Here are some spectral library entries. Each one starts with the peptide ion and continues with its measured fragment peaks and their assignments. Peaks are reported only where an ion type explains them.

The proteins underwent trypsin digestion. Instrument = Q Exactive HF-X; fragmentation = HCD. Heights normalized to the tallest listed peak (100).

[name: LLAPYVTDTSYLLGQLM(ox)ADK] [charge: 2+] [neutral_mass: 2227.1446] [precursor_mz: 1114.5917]
m/z & intensité [%] & attribution \\
129.104 & 21 & y1-H2O \\
136.077 & 19 & imm(Y) \\
147.115 & 23 & y1 \\
173.130 & 13 & int(VT-CO) \\
199.183 & 37 & a2 \\
201.126 & 18 & int(VT) \\
227.178 & 76 & b2 \\
233.131 & 56 & int(PY-CO) \\
261.127 & 94 & int(PY) \\
298.217 & 19 & b3 \\
316.154 & 36 & y3-NH3 \\
332.164 & 24 & int(APY) \\
333.180 & 27 & y3 \\
360.196 & 64 & int(PYV) \\
461.245 & 22 & int(PYVT) \\
480.218 & 29 & y4 \\
576.273 & 38 & y5-NH3 \\
593.304 & 28 & y5 \\
629.409 & 27 & a6 \\
657.409 & 19 & b6 \\
677.321 & 13 & int(PYVTDT) \\
714.390 & 30 & y7-CH4SO \\
778.387 & 100 & y7 \\
891.471 & 54 & y8 \\
933.993 & 15 & y17-CH4SO(2+) \\
956.984 & 16 & y17-H2O(2+) \\
965.990 & 62 & y17(2+) \\
1001.502 & 23 & y18(2+) \\
1004.557 & 38 & y9 \\
1167.628 & 24 & y10 \\
1190.655 & 13 & y11-CH4SO \\
1254.659 & 33 & y11 \\
1355.700 & 30 & y12 \\
1470.725 & 31 & y13 \\
1507.789 & 26 & y14-CH4SO \\
1571.782 & 74 & y14 \\
1670.849 & 22 & y15 \\
1930.957 & 13 & y17 \\
Reliability: 98%